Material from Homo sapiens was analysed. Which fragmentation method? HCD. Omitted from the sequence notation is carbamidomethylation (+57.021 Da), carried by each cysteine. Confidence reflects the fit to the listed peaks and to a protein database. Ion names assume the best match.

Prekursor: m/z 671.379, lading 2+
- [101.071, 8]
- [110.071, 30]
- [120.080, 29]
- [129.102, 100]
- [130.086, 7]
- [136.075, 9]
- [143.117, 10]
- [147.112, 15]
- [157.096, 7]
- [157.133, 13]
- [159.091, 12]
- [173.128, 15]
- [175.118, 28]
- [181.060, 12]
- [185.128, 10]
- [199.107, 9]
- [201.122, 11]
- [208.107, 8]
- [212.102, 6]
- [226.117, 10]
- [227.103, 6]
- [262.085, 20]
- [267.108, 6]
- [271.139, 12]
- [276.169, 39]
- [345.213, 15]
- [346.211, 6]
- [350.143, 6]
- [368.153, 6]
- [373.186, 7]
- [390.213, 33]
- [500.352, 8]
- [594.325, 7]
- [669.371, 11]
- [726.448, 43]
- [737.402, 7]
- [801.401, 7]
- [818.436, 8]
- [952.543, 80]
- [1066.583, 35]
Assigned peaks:
m/z 175.12: y1 +R
m/z 500.35: y4 +LLV
m/z 726.45: y6 +PE
m/z 952.54: y8 +PE
m/z 1066.58: y9 +N
m/z 276.17: b2 +FK
m/z 390.21: b3 +N
m/z 373.19: b3-NH3
m/z 199.11: int PE-CO
m/z 212.10: int NP
m/z 227.10: int PE
m/z 120.08: imm F
Proposed sequence: FKNPEPELLVR, 0.99
Modifications: none
Molecular formula: C62H100N16O17
Intensity explained: 45%
Precursor neutral mass: 1340.743 Da
Order not shown by the fragments: F1-K2, P4-E5, P6-E7, L8-V10